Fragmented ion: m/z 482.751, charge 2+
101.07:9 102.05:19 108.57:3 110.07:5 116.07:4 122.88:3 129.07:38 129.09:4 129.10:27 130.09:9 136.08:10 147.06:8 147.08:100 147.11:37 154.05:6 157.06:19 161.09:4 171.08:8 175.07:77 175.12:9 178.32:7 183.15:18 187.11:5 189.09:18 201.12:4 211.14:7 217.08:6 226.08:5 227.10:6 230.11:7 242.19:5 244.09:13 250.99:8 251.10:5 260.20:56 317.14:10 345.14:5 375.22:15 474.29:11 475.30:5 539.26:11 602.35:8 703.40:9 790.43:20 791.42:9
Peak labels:
- 147.08: a(2)
- 175.07: b(2)
- 260.20: y(2)
- 147.11: y(1)
- 129.10: y(1)-H2O
- 790.43: y(7)
- 157.06: b(2)-H2O
- 189.09: int. ST
- 375.22: y(3)
- 244.09: b(3)-H2O
- 474.29: y(4)
- 317.14: int. STQ
- 101.07: imm(Q)
- 130.09: y(1)-NH3
- 703.40: y(6)
- 171.08: int. ST-H2O
- 602.35: y(5)
- 230.11: int. TQ
- 345.14: b(4)-H2O
- 242.19: y(2)-H2O
- 161.09: int. ST-CO
Peptide call: SSSTQVDLK
How sure: 0.99
Chemical formula: C39H69N11O17; Monoisotopic mass: 963.4873 Da; Share of listed intensity explained: 70%; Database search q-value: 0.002; Order not fixed by the main ion series: none

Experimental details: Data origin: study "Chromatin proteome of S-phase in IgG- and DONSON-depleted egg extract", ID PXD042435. Source organism: Xenopus laevis. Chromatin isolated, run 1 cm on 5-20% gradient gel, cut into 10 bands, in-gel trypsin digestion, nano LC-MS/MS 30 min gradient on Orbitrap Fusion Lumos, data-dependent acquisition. Sample details: material: egg extract replicating chromatin; fraction: band 07. Protein digestion was performed with trypsin. Spectrometer: Orbitrap Fusion Lumos.